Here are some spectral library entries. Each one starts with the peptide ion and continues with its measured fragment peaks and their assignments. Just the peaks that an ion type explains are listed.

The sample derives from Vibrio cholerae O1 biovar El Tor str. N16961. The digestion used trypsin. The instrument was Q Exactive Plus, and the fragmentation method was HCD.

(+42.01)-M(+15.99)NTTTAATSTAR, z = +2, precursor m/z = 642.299
175.118 : 6 <y1>; 286.085 : 19 <b2-H2O>; 287.068 : 6 <b2-NH3>; 387.130 : 6 <b3-H2O>
405.141 : 7 <b3>; 434.234 : 15 <y4>; 535.286 : 32 <y5>; 606.316 : 51 <y6>
677.353 : 76 <y7>; 778.402 : 100 <y8>; 879.448 : 77 <y9>; 980.494 : 34 <y10>
Conf.: firm, 99%